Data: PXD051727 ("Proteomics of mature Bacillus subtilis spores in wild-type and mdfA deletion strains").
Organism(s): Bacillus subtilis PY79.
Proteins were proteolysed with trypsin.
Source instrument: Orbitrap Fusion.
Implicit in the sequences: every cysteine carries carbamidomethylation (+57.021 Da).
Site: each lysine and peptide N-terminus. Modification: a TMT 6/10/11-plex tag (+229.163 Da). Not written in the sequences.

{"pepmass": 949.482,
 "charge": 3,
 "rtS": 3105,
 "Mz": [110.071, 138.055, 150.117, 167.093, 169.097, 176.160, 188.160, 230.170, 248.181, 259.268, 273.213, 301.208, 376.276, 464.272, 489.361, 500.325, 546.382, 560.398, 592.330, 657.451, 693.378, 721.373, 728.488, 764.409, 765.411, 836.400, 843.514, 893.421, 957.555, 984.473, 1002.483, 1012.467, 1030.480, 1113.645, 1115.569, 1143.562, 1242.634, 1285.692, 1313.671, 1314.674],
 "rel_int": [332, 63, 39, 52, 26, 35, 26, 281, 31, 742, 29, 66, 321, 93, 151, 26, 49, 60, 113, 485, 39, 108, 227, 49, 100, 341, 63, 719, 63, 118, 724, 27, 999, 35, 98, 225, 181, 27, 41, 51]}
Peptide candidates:
- AYQEN(+0.98)GHIVAM(+15.99)TGDGVNDAPAIK	99%
Molecular formula: C117[13C]8H198N30[15N]2O41S
Intensity explained: 82%
Source protein: Calcium-transporting ATPase (yloB, O34431)
Taxon: Bacillus subtilis
Observed mass: 2845.424 Da
Residues the ladder does not order: M11-T12, G13-D14, G15-V16
Explained peaks: 110.071: Imm-H; 169.097: int. AP; 230.170: tag ion; 273.213: a1; 301.208: b1; 376.276: y1; 464.272: b2; 489.361: y2; 560.398: y3; 592.330: b3; 657.451: y4; 693.378: a4; 721.373: b4; 728.488: y5; 836.400: b5; 843.514: y6; 893.421: b6; 957.555: y7; 1002.483: a7; 1012.467: b7-H2O; 1030.480: b7; 1113.645: y9; 1115.569: a8; 1143.562: b8; 1242.634: b9; 1285.692: y11; 1313.671: b10; 1314.674: b10 iso1